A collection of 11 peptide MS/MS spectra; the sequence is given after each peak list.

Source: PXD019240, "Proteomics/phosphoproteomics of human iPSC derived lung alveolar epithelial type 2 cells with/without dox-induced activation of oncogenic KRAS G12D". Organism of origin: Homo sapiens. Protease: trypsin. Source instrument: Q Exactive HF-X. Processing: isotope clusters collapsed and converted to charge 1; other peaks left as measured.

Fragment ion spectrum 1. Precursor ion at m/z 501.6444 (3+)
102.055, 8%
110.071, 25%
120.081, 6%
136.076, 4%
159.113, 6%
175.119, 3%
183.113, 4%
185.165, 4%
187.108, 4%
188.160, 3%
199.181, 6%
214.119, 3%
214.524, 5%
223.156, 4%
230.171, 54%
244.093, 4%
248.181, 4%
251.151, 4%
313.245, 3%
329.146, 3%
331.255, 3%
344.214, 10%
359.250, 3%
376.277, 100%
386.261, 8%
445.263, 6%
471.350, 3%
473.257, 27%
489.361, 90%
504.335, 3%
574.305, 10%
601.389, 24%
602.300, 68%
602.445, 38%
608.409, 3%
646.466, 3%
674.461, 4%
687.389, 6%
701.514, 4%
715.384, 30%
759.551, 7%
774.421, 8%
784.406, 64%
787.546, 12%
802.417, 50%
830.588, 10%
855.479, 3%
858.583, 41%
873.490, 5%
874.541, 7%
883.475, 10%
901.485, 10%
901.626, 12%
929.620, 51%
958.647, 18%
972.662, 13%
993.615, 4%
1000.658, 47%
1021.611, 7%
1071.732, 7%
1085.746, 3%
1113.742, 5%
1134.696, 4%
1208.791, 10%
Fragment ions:
y1 376.277
y2 489.361
y3 602.445
y4 701.514
y6 901.626
b1 344.214
b2 473.257
b3 602.300
b4 715.384
b5 802.417
b6 901.485
y1-NH3 359.250
y2-H2O 471.350
y5-NH3++ 386.261
b5-H2O 784.406
b6-H2O 883.475
a2 445.263
a3 574.305
a4 687.389
a5 774.421
a6 873.490
int(SV-CO) 159.113
int(SV) 187.108
immonium E 102.055
whole tag 230.171
Likeliest peptide: [TMT6plex]-NEELSVLLK[TMT6plex] (prob. 0.99)
Chemical formula: C62[13C]8H121N13[15N]2O20
Backbone bonds with an ion: 8 of 8
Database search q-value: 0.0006
Protein match: Protein CIP2A (CIP2A, Q8TCG1)

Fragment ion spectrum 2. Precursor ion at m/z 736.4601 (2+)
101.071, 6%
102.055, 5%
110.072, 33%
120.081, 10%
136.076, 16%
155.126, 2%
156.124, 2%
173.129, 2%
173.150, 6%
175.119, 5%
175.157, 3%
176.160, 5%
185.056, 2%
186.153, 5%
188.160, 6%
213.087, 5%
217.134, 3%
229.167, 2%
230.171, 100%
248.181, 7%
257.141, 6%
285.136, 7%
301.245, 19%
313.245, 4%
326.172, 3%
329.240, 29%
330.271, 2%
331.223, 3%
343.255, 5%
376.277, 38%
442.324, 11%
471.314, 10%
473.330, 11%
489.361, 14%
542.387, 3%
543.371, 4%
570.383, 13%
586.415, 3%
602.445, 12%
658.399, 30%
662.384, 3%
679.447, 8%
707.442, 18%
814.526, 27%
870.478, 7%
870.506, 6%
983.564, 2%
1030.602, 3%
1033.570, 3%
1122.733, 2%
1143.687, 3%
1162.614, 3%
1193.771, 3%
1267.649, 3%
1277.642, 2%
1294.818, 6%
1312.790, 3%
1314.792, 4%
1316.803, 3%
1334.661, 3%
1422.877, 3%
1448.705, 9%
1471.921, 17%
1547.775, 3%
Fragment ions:
y1 376.277
y2 489.361
y3 602.445
y5 814.526
y7 1030.602
y8 1143.687
b1 329.240
b2 442.324
b3 543.371
b4 658.399
b6 870.478
b7 983.564
a1 301.245
precursor 1471.921
int(PDI) 326.172
whole tag 230.171
Likeliest peptide: [TMT6plex]-VITDPDILK[TMT6plex] (prob. 0.99)
Chemical formula: C62[13C]8H120N12[15N]2O19
Backbone bonds with an ion: 7 of 8
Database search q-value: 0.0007
Protein match: Diacylglycerol kinase alpha (DGKA, P23743)

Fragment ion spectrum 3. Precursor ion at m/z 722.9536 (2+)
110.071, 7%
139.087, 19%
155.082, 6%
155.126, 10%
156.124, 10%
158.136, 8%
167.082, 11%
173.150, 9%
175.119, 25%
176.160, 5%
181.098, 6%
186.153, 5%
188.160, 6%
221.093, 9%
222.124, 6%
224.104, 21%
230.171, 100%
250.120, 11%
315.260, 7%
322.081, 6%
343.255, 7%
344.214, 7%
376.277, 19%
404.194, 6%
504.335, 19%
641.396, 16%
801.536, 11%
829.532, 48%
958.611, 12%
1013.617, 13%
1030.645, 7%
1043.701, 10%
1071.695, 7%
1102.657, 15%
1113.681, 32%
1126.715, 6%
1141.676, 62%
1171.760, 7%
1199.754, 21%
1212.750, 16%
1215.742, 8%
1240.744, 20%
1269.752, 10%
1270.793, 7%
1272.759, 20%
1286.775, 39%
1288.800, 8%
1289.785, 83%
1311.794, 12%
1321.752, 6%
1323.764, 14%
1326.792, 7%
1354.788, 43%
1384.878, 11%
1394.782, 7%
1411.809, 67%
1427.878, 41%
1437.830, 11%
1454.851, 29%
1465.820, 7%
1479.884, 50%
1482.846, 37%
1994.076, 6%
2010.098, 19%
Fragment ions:
y1 175.119
y8 1102.657
b1 343.255
b5 958.611
b6 1071.695
b7 1199.754
b8 1270.793
a1 315.260
a6 1043.701
a7 1171.760
whole tag 230.171
Likeliest peptide: [TMT6plex]-LGK[TMT6plex]SNIQAR (prob. 0.90)
Chemical formula: C57[13C]8H115N17[15N]2O17
Backbone bonds with an ion: 5 of 8
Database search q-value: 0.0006
Protein match: Chromatin target of PRMT1 protein (CHTOP, Q9Y3Y2)

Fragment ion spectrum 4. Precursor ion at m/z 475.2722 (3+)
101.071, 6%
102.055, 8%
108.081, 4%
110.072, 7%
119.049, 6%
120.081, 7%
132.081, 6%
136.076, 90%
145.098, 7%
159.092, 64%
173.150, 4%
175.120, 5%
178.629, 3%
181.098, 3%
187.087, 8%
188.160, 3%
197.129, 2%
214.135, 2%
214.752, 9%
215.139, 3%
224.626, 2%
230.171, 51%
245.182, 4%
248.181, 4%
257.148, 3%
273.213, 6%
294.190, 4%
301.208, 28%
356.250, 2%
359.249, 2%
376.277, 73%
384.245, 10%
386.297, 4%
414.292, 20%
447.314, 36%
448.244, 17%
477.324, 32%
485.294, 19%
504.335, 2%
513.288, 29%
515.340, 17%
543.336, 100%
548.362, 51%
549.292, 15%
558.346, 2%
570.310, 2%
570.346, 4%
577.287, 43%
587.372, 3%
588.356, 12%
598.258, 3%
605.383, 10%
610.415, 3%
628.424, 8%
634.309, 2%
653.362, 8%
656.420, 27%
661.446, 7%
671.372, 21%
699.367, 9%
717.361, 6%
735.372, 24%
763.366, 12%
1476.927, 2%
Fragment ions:
y1 376.277
y2 447.314
y3 548.362
y4 661.446
b1 301.208
b2 448.244
b3 577.287
b4 763.366
y1-NH3 359.249
b2-CH4SO 384.245
b3-CH4SO 513.288
b4-CH4SO 699.367
a1 273.213
a3 549.292
a4 735.372
immonium E 102.055
immonium W 159.092
whole tag 230.171
Likeliest peptide: [TMT6plex]-AM[Oxidation]EWITAK[TMT6plex] (prob. 0.99)
Chemical formula: C59[13C]8H108N12[15N]2O17S
Backbone bonds with an ion: 7 of 7
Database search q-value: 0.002
Protein match: ATP-dependent 6-phosphofructokinase, platelet type (PFKP, Q01813)

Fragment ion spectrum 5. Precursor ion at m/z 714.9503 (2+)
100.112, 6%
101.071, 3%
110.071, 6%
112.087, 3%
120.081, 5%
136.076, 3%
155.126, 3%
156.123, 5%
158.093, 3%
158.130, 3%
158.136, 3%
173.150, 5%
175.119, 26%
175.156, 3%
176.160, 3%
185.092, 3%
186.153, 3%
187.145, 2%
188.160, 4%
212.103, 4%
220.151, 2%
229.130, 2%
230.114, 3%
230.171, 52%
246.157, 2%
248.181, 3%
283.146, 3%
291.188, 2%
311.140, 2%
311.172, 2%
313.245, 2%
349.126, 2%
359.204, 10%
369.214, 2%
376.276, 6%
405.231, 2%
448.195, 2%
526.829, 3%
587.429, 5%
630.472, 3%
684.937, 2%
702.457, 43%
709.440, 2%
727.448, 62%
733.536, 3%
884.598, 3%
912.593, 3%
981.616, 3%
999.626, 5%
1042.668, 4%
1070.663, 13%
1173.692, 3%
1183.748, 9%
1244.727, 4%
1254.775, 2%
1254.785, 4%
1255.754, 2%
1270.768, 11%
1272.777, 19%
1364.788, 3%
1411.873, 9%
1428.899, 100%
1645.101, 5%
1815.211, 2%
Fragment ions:
y1 175.119
y2 246.157
y7 727.448
b1 587.429
b2 702.457
b4 912.593
b5 999.626
b6 1070.663
b7 1183.748
b8 1254.785
y1-NH3 158.093
y2-NH3 229.130
y7-H2O 709.440
b5-H2O 981.616
b6-H2O++ 526.829
a4 884.598
a6 1042.668
precursor 1428.899
int(PLSA) 369.214
immonium R-NH3 112.087
whole tag 230.171
Likeliest peptide: [TMT6plex]-K[TMT6plex]DPLSALAR (prob. 0.99)
Chemical formula: C58[13C]8H115N15[15N]2O17
Backbone bonds with an ion: 7 of 8
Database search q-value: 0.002
Protein match: Cytospin-A (SPECC1L, Q69YQ0)

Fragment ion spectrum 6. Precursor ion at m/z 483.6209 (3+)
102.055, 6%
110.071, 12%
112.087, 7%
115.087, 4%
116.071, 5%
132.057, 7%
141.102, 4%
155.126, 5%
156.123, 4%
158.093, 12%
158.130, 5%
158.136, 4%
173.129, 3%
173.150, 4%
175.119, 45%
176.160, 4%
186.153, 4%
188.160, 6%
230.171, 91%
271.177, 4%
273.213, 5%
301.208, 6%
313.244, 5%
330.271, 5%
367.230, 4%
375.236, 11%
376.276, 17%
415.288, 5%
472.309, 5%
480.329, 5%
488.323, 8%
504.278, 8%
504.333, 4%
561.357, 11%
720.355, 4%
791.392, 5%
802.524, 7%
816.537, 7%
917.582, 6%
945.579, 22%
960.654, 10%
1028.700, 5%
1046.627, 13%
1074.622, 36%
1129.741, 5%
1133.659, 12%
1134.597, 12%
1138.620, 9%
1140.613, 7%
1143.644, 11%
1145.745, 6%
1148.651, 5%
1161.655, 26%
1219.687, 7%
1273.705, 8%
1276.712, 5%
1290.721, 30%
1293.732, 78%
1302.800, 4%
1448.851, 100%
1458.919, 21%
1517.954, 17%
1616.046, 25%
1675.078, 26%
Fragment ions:
y1 175.119
y3 375.236
y4 504.278
y6 720.355
y7 791.392
y8 1148.651
b1 301.208
b4 816.537
b5 945.579
b6 1074.622
b7 1161.655
y1-NH3 158.093
y2-NH3 271.177
b7-H2O 1143.644
a1 273.213
a5 917.582
a6 1046.627
a7 1133.659
precursor 1448.851
immonium E 102.055
immonium R-NH3 112.087
whole tag 230.171
Likeliest peptide: [TMT6plex]-AK[TMT6plex]ASEESLR (prob. 0.99)
Chemical formula: C56[13C]8H111N15[15N]2O20
Backbone bonds with an ion: 8 of 8
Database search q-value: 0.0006
Protein match: ATPase MORC2 (MORC2, Q9Y6X9)

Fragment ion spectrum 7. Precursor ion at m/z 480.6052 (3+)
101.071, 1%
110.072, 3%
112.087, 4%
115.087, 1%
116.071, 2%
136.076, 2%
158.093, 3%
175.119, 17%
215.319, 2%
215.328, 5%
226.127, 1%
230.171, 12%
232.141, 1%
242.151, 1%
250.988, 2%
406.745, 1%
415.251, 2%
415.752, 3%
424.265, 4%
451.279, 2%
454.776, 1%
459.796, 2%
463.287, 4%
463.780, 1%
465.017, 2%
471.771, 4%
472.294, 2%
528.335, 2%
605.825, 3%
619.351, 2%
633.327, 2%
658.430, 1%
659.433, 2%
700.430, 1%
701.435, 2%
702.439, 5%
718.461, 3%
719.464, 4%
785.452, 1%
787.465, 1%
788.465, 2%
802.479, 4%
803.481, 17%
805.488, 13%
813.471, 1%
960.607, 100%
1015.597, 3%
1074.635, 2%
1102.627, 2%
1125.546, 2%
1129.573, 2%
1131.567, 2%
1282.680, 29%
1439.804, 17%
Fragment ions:
y1 175.119
b3 415.251
b5++ 451.279
b6 1015.597
b7 1102.627
y1-NH3 158.093
a7 1074.635
precursor 1439.804
immonium R-NH3 112.087
immonium Y 136.076
whole tag 230.171
Likeliest peptide: [TMT6plex]-GGAEK[TMT6plex]NSYR (prob. 0.90)
Chemical formula: C56[13C]8H104N16[15N]2O19
Backbone bonds with an ion: 5 of 8
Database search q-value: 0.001
Protein match: BRI3-binding protein (BRI3BP, Q8WY22)

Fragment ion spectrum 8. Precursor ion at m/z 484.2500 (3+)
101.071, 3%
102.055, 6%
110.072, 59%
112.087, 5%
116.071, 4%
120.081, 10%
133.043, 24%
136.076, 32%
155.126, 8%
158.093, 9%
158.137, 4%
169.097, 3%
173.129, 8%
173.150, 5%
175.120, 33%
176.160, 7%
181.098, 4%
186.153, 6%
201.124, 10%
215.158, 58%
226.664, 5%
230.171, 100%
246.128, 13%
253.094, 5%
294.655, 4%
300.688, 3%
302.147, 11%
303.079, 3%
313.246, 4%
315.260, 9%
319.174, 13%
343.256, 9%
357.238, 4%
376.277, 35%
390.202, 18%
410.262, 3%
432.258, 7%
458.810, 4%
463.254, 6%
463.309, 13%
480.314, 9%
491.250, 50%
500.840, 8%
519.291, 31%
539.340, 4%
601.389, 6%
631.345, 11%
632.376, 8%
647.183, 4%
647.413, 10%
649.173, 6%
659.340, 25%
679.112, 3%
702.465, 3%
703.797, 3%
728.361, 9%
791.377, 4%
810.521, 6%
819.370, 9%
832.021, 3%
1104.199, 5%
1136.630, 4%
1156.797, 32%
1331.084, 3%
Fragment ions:
y1 175.120
y3 319.174
y4 432.258
y5 519.291
y6 632.376
b1 390.202
b2 491.250
b4 659.340
b5 819.370
y1-NH3 158.093
y3-NH3 302.147
a2 463.254
a4 631.345
a5 791.377
immonium R-NH3 112.087
immonium C(cam) 133.043
whole tag 230.171
Likeliest peptide: [TMT6plex]-C[Carbamidomethyl]TPAC[Carbamidomethyl]ISLGSR (prob. 0.99)
Chemical formula: C56[13C]4H104N17[15N]O19S2
Backbone bonds with an ion: 8 of 10
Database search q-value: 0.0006
Protein match: Heat shock 70 kDa protein 4L (HSPA4L, O95757)

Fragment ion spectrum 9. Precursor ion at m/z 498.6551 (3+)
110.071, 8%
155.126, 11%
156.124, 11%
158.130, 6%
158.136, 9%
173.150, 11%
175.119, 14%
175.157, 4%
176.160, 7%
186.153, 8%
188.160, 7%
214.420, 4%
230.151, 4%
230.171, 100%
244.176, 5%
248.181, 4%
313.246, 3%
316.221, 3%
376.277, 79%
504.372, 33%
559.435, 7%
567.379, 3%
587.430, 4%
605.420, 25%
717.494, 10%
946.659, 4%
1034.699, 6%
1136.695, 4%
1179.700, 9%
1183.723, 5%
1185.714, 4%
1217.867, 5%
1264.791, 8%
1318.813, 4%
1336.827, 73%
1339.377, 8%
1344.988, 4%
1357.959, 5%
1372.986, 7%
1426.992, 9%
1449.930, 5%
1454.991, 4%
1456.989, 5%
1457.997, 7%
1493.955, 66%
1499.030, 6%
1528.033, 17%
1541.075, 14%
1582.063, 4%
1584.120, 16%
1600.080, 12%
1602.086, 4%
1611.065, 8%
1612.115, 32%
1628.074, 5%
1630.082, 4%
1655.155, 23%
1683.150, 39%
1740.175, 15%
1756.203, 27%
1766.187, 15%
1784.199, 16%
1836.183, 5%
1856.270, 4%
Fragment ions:
y1 376.277
y5 1034.699
precursor 1493.955
whole tag 230.171
Likeliest peptide: [TMT6plex]-TETTVK[TMT6plex]K[TMT6plex] (prob. 0.90)
Chemical formula: C58[13C]12H123N12[15N]3O19
Backbone bonds with an ion: 2 of 6
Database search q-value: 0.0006
Protein match: Catenin delta-1 (CTNND1, O60716)

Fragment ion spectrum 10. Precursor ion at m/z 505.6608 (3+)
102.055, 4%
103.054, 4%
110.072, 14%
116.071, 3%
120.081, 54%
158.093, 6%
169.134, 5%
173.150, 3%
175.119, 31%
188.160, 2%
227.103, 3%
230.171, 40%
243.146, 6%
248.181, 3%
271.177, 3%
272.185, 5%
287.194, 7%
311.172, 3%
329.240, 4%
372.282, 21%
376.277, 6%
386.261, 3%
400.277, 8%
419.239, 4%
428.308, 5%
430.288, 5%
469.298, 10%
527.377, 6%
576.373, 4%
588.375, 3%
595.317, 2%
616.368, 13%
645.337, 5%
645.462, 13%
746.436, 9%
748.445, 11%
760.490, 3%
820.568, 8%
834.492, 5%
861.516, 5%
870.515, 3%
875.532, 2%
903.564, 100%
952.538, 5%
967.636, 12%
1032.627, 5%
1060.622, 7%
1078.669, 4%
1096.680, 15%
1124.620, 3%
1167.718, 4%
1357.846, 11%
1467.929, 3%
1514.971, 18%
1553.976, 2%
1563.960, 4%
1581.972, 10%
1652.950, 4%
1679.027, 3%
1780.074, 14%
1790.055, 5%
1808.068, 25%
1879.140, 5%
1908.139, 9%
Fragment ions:
y1 175.119
y3 645.462
y4 760.490
b1 329.240
b2 428.308
b3 527.377
b6 870.515
y1-NH3 158.093
precursor 1514.971
immonium E 102.055
whole tag 230.171
Likeliest peptide: [TMT6plex]-VVVVEDIK[TMT6plex]R (prob. 0.90)
Chemical formula: C63[13C]8H125N15[15N]2O18
Backbone bonds with an ion: 6 of 8
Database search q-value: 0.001
Protein match: Transcription elongation factor A N-terminal and central domain-containing protein 2 (TCEANC2, Q96MN5)

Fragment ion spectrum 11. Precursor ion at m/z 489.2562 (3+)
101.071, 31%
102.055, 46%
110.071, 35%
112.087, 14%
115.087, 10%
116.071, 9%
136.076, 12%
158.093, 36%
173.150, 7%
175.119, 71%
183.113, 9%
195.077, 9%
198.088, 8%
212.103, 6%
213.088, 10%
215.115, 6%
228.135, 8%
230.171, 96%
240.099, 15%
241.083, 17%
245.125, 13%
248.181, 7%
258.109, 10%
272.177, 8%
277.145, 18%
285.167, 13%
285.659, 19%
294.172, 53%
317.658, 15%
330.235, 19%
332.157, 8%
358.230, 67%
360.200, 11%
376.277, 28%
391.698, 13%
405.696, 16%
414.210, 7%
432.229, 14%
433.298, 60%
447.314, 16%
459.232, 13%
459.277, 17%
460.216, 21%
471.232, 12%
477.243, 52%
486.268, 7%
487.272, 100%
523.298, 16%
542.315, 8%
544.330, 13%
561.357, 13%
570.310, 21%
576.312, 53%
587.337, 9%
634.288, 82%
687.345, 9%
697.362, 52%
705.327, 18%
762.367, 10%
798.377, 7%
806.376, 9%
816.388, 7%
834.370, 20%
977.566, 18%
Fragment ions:
y1 376.277
y2 433.298
y3 561.357
b2 432.229
b4 634.288
b5 705.327
b6 834.370
y3-NH3 544.330
a6 806.376
immonium Q 101.071
immonium E 102.055
whole tag 230.171
Likeliest peptide: [TMT6plex]-SDSDAEAQGK[TMT6plex] (prob. 0.99)
Chemical formula: C54[13C]8H102N14[15N]2O24
Backbone bonds with an ion: 7 of 9
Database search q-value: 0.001
Protein match: 5'-AMP-activated protein kinase catalytic subunit alpha-1 (PRKAA1, Q13131)